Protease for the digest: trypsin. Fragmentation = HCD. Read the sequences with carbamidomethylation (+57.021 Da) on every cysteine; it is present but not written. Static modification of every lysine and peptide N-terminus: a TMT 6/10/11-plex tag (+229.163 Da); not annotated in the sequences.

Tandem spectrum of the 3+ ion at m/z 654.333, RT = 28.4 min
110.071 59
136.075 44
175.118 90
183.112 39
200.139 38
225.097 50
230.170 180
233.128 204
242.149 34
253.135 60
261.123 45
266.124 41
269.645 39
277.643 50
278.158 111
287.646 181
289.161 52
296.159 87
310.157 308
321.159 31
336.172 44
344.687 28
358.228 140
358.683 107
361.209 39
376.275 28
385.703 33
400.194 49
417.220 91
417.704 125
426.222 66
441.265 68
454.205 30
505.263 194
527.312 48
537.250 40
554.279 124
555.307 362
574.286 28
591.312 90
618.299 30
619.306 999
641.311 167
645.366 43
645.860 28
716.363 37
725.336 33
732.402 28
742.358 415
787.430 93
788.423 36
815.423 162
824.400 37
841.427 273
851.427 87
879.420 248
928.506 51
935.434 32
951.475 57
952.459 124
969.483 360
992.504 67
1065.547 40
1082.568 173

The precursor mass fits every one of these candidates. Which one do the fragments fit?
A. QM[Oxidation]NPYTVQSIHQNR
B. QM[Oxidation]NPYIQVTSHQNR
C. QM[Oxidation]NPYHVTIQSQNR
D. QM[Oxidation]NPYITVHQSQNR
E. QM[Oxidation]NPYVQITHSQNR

Option B, QM[Oxidation]NPYIQVTSHQNR. How many b and y ions does each candidate match? 11 for A, 17 for B, 9 for C, 11 for D and 12 for E.

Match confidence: 99%
Peak annotations:
- 175.12: y(1)
- 289.16: y(2)
- 417.22: y(3)
- 554.28: y(4)
- 277.64: y(4)(2+)
- 641.31: y(5)
- 321.16: y(5)(2+)
- 742.36: y(6)
- 841.43: y(7)
- 969.48: y(8)
- 1082.57: y(9)
- 358.23: b(1)
- 505.26: b(2)
- 619.31: b(3)
- 716.36: b(4)
- 879.42: b(5)
- 992.50: b(6)
- 400.19: y(3)-NH3
- 537.25: y(4)-NH3
- 725.34: y(6)-NH3
- 824.40: y(7)-NH3
- 951.48: y(8)-H2O
- 952.46: y(8)-NH3
- 1065.55: y(9)-NH3
- 441.27: b(2)-CH4SO
- 555.31: b(3)-CH4SO
- 815.42: b(5)-CH4SO
- 928.51: b(6)-CH4SO
- 591.31: a(3)
- 851.43: a(5)
- 225.10: internal SH
- 233.13: internal PY-CO
- 242.15: internal IQ
- 261.12: internal PY
- 266.12: internal HQ
- 454.21: internal TSHQ
- 110.07: Imm-H
- 136.08: Imm-Y
- 230.17: intact tag